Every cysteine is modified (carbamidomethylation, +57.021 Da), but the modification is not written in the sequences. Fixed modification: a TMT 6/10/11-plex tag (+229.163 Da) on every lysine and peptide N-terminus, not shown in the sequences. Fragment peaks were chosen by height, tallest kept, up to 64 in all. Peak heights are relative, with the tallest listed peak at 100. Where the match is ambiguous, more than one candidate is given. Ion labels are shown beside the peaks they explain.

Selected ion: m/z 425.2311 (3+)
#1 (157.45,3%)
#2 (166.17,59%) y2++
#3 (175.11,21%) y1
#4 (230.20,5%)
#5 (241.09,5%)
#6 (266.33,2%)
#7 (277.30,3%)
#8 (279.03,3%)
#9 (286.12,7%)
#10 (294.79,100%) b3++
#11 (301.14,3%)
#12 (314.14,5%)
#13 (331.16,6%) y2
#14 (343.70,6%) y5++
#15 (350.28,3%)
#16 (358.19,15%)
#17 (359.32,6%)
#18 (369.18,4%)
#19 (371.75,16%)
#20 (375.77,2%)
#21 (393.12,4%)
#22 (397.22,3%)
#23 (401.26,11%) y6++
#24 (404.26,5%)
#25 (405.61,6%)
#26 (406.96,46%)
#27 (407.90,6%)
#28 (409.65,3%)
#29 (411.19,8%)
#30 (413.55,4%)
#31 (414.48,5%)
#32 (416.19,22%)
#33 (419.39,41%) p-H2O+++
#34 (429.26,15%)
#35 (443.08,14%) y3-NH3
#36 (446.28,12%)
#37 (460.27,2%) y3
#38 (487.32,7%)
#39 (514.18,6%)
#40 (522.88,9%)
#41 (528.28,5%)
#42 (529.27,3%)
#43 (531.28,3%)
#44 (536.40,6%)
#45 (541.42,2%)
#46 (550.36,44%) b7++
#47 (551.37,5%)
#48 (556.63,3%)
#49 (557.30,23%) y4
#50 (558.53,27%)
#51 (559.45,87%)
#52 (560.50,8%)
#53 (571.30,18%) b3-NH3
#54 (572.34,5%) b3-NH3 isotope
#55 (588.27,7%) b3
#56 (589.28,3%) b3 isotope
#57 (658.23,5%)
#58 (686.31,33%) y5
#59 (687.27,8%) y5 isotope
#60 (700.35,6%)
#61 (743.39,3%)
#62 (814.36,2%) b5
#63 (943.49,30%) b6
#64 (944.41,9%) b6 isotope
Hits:
1. SRDEPERR, probability 99%
Modifications: only the fixed ones
Error: -1.8 ppm
Bond coverage: 6 of 7
Taxon: Rattus norvegicus
Order taken from the database: S1-R2

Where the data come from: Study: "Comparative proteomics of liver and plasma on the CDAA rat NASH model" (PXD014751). This one is from Rattus norvegicus. Conditions of this sample: strain: Han Wistar (RjHan:WI); time: 12 weeks on diet; diet: CDAA and CSAA animals mixed in one TMT plex. The proteins underwent trypsin digestion. Peptides were fragmented with CID and the spectra were recorded on Orbitrap Fusion Lumos. MS2 resolution: low (0.5 m/z tolerance).